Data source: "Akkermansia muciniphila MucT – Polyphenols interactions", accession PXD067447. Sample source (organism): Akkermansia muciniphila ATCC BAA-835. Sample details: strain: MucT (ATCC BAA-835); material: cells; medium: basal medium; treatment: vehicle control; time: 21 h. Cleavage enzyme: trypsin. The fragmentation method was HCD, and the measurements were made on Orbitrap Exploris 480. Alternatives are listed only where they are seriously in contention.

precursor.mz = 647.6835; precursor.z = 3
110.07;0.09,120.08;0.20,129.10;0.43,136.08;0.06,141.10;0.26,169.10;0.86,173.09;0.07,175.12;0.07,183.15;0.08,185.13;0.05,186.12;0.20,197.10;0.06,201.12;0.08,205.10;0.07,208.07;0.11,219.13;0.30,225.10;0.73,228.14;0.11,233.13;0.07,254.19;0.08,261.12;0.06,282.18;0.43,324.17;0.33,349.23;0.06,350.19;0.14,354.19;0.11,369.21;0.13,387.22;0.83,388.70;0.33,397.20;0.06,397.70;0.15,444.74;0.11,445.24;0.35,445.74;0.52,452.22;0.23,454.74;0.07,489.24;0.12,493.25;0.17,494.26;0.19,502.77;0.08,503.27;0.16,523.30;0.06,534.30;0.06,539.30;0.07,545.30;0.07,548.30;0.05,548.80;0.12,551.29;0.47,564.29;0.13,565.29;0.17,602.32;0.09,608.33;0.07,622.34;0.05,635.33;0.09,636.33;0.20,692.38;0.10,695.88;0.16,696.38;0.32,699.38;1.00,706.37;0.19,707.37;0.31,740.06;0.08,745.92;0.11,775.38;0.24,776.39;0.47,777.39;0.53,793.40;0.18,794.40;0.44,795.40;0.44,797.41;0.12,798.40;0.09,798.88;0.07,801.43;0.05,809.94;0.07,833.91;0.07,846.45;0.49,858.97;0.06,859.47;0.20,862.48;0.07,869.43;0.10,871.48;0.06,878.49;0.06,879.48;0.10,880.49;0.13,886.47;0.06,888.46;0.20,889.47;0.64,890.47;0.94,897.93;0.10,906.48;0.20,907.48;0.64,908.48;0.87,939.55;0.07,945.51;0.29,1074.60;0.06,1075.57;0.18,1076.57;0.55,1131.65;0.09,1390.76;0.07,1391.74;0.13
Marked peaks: y1 +R = 175.12, y4 +ANE = 489.24, y5 +I = 602.32, y6 +P = 699.38, y6++ = 350.19, y7 +F = 846.45, y8 +V = 945.51, y12 = 1390.76, y12++ = 695.88, y15++ +VQV = 858.97, b2 +SH = 225.10, b3 +V = 324.17, b4 +Q = 452.22, b5 +V = 551.29, b10++ = 548.30, b7-H2O = 793.40, b7-H2O++ = 397.20, b10-H2O++ = 539.30, a2 = 197.10, a5 = 523.30, int(PIA) = 282.18, int(PYGKVF) = 692.38, immonium H = 110.07, immonium F = 120.08, immonium Y = 136.08
Call: SHVQVPYGKVFPIANER
Estimated probability: 0.99
Other contenders: none found
Modifications: none
Monoisotopic mass: 1940.0268 Da
Precursor error: +0.9 ppm
Intensity explained: 26%
Protein: site-specific DNA-methyltransferase (cytosine-N(4)-specific) (Amuc_0325, B2UMV9)
Position in protein: 304-320
Taxon: Akkermansia muciniphila
Looks chimeric with: HGQAVAAASLPALS (2+, m/z 646.85): y2 = 219.13, y4 = 387.22, b5 = 493.25, b6 = 564.29, b7 = 635.33, b10 = 906.48